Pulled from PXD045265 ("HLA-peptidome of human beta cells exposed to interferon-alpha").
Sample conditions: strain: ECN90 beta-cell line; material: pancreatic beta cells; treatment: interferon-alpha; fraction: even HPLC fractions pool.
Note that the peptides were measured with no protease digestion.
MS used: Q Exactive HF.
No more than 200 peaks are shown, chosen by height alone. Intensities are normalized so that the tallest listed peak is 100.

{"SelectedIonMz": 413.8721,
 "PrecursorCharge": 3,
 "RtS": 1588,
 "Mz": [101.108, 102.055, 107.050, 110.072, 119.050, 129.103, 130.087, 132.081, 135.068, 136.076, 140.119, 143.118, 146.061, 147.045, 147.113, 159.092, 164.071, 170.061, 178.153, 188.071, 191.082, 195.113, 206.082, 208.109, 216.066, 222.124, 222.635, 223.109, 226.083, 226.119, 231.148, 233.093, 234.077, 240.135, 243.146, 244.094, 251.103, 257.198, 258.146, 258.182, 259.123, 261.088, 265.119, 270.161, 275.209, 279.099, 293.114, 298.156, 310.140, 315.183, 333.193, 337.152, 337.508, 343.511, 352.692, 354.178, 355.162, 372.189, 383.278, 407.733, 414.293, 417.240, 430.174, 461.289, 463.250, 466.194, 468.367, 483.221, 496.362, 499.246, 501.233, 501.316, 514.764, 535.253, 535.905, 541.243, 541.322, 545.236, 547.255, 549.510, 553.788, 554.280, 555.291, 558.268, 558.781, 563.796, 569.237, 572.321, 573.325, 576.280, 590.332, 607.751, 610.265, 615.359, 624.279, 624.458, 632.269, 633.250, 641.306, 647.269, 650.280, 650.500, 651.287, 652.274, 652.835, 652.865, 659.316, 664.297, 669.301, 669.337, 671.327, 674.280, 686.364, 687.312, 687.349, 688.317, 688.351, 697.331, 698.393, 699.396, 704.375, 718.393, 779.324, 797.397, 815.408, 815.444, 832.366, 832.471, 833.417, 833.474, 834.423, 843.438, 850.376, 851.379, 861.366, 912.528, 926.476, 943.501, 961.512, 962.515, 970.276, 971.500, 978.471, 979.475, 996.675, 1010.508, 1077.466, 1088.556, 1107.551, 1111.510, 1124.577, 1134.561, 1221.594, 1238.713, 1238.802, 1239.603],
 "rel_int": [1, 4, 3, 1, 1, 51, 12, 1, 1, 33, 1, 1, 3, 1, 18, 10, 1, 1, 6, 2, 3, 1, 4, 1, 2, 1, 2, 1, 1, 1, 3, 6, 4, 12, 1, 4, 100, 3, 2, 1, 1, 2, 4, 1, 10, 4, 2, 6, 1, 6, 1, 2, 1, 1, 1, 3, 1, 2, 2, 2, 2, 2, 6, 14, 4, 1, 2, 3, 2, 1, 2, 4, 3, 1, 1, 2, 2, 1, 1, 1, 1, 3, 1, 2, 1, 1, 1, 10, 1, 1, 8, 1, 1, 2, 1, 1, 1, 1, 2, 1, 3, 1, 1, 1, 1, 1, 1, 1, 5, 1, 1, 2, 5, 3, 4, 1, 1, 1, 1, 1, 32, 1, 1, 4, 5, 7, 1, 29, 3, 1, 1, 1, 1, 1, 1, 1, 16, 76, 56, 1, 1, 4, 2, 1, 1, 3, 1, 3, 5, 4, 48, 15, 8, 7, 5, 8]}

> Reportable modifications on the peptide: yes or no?
No modification to report.

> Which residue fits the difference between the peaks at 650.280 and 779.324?
A difference of 129.044 is observed; it matches glutamate (E), residue mass 129.043.

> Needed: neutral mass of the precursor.
Result 1238.594 Da; calc: (m/z − 1.00728) × 3.

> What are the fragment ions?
{"147.113": "y1 +K", "275.209": "y2 +K", "461.289": "y3 +W", "231.148": "y3++", "590.332": "y4 +E", "704.375": "y5 +N", "352.692": "y5++", "832.471": "y6 +K", "961.512": "y7 +E", "1124.577": "y8 +Y", "279.099": "b2 +DY", "650.280": "b5 +EKN", "779.324": "b6 +E", "547.255": "b8++ +WK", "129.103": "y1-H2O", "130.087": "y1-NH3", "257.198": "y2-H2O", "258.182": "y2-NH3", "222.635": "y3-NH3++", "572.321": "y4-H2O", "686.364": "y5-H2O", "687.349": "y5-NH3", "815.444": "y6-NH3", "407.733": "y6-H2O++", "943.501": "y7-H2O", "1107.551": "y8-NH3", "553.788": "y8-H2O++", "554.280": "y8-NH3++", "261.088": "b2-H2O", "632.269": "b5-H2O", "633.250": "b5-NH3", "251.103": "a2", "1239.603": "prec", "226.083": "int NE-H2O", "240.135": "int EK-H2O", "243.146": "int KN", "244.094": "int NE", "258.146": "int EK", "265.119": "int YE-CO", "293.114": "int YE", "315.183": "int WK", "354.178": "int EKN-H2O", "372.189": "int EKN", "430.174": "int NEW", "501.233": "int EKNE", "535.253": "int YEKN", "558.268": "int KNEW", "101.108": "imm(K)", "102.055": "imm(E)", "136.076": "imm(Y)", "159.092": "imm(W)", "573.325": "y4-H2O M+1", "651.287": "b5 M+1", "688.351": "y5-NH3 M+1", "833.474": "y6 M+1", "962.515": "y7 M+1"}

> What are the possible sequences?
{"DYEKNEWKK": 0.99}

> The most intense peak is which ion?
That's a2 at m/z 251.103, in other words the first 2 residues (DY), charge 1+, minus CO.

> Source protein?
Cytochrome c oxidase subunit 4 isoform 1, mitochondrial (COX4I1, P13073), residues 161 to 169.

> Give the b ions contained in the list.
b2, b5, b6 and b8.

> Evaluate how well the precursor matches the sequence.
Using the theoretical m/z of 413.8717, one obtains an error of +1.1 ppm.